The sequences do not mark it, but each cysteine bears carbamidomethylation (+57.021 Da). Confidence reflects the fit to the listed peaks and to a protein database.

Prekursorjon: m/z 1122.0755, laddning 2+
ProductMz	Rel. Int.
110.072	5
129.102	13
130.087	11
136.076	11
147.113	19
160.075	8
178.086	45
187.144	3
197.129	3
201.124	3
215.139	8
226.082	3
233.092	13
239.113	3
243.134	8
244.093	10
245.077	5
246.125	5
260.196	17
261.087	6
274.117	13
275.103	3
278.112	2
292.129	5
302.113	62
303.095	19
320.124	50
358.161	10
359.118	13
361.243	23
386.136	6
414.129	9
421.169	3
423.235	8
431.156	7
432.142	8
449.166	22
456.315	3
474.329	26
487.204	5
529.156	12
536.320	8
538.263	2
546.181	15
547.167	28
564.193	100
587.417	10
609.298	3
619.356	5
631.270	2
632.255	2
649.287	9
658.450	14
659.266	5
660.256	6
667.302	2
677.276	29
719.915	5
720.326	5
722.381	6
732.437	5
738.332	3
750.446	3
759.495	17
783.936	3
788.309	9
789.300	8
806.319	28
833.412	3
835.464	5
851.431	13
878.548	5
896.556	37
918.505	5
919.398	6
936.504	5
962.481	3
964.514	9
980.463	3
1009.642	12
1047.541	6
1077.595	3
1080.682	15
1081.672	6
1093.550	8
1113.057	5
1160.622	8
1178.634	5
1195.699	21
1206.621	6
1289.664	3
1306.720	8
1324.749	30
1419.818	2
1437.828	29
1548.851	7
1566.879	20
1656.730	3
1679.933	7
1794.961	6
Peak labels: no ion series assigned
Peptide: not identified

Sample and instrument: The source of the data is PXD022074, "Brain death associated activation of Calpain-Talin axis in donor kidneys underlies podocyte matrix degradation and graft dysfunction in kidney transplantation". In terms of species, the sample is from Homo sapiens. Experimental condition: run type: fraction series; material: kidney cortex biopsy, pooled; fraction: gel slice 19. Protease used: trypsin. The measurements were made on Q Exactive HF.